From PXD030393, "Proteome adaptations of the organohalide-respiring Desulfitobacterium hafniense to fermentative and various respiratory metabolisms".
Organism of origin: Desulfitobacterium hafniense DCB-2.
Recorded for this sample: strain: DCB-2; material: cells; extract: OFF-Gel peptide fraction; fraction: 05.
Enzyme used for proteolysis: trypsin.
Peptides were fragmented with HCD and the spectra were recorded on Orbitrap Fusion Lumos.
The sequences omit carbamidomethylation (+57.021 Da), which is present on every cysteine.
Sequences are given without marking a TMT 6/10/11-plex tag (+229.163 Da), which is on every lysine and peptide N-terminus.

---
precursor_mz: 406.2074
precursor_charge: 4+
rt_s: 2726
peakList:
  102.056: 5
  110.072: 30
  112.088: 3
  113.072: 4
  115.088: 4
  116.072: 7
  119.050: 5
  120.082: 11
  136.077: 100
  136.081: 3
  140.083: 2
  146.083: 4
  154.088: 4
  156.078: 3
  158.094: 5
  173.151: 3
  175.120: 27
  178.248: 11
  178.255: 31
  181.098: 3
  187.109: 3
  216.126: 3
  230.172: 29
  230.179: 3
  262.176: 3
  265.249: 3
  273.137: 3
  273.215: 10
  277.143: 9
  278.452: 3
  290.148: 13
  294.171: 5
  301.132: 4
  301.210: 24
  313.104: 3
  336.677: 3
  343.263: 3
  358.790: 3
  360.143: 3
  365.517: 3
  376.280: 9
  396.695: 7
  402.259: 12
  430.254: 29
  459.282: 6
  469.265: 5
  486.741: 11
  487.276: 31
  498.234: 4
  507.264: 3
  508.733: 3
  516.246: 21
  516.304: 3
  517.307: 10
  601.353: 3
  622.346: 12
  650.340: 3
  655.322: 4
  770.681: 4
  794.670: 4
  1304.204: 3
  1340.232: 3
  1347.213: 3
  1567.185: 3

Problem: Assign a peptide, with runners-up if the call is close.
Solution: AEGYYHRPEDR
Reliability: 99%
Other possibilities: n/a

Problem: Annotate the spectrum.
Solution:
- imm(E), 102.056
- imm(H), 110.072
- imm(R-NH3), 112.088
- imm(Y), 136.077
- y1-NH3, 158.094
- y1, 175.120
- cleaved tag, 230.172
- internal YH-CO, 273.137
- a1, 273.215
- y2, 290.148
- internal HR, 294.171
- internal YH, 301.132
- b1, 301.210
- y5^2, 336.677
- y6-NH3^2, 396.695
- a2, 402.259
- b2, 430.254
- a3, 459.282
- b3-H2O, 469.265
- y7^2, 486.741
- b3, 487.276
- y4-H2O, 498.234
- y4, 516.246
- a4, 622.346
- b4, 650.340
- y5-NH3, 655.322

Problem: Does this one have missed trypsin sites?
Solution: Missed cleavages: none.

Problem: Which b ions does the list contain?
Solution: b1, b2, b3 and b4.

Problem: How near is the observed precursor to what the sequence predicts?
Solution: The m/z calculates to 406.2035, so the error is +9.7 ppm.

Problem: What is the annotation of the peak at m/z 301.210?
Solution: The annotation at m/z 301.210 is b1, which stands for the first residue (A), charge 1+.